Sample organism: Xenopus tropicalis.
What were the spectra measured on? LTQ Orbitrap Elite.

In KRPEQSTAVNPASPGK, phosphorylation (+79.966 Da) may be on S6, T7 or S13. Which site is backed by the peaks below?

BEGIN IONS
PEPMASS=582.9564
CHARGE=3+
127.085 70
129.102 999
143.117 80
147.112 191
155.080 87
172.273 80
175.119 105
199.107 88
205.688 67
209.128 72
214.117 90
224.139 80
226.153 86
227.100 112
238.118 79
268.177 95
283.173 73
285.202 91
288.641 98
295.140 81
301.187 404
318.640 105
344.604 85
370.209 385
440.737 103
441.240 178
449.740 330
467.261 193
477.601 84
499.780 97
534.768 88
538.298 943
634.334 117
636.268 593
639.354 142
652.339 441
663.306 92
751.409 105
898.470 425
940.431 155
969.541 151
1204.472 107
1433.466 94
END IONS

Agreement with y(6)^2+ at 318.640, b(8)^2+ at 449.740 and b(8) at 898.470 is found for S13 but not for T7. The modification must be on S13, not on S6, to fit y(6)^2+ at 318.640, b(8)^2+ at 449.740 and b(8) at 898.470. Assigned site S13: KRPEQSTAVNPAS(ph)PGK.

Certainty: 99%
Ion assignments: 147.112 is y(1) +K, 301.187 is y(3) +PG, 636.268 is y(6) +PAS(ph), 318.640 is y(6)^2+, 285.202 is b(2) +KR, 639.354 is b(5) +PEQ, 898.470 is b(8) +STA, 449.740 is b(8)^2+, 129.102 is y(1)-H2O, 283.173 is y(3)-H2O, 370.209 is y(4)-H3PO4, 441.240 is y(5)-H3PO4, 538.298 is y(6)-H3PO4, 652.339 is y(7)-H3PO4, 751.409 is y(8)-H3PO4, 268.177 is b(2)-NH3, 440.737 is b(8)-H2O^2+, 127.085 is internal-PG-CO, 155.080 is internal-PG, 199.107 is internal-PE-CO, 214.117 is internal-VN, 227.100 is internal-PE